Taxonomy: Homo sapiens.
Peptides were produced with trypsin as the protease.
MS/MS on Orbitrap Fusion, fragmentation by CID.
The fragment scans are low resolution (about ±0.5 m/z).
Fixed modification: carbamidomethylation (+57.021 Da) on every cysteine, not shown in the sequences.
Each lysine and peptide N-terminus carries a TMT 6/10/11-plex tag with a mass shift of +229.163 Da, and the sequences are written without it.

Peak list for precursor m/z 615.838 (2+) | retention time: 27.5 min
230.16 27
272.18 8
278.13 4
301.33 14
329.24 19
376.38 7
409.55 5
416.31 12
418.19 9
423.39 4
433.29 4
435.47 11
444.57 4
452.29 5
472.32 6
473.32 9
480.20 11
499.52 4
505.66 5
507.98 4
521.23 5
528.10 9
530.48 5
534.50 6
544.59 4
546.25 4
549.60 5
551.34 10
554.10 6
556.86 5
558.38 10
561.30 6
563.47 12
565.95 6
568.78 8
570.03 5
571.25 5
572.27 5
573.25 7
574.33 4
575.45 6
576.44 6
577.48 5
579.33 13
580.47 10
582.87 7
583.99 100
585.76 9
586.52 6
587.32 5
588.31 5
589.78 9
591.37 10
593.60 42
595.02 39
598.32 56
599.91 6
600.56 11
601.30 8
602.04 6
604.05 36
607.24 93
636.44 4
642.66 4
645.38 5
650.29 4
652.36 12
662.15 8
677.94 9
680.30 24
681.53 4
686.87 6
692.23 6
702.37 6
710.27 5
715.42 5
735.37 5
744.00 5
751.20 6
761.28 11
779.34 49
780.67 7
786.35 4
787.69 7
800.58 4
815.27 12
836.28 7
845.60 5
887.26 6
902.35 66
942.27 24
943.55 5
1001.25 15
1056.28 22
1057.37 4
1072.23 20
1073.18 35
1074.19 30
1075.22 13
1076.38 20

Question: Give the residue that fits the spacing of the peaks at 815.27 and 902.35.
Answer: That is a gap of 87.08, so it matches serine (S) (residue mass 87.03).

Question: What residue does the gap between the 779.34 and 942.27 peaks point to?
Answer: Between the peaks lies a gap of 162.93, matching tyrosine (Y), for which the residue mass is 163.06.

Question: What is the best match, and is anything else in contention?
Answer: VSYTVYNR
Estimated confidence: very strong

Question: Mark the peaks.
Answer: 607.24: precursor-H2O++; 902.35: y7; 779.34: b5; 942.27: b6; 680.30: b4; 329.24: b1; 301.33: a1; 579.33: b3; 652.36: y5; 416.31: b2; 815.27: y6; 761.28: b5-H2O; 551.34: y4 or a3; 662.15: b4-H2O; 561.30: b3-H2O; 452.29: y3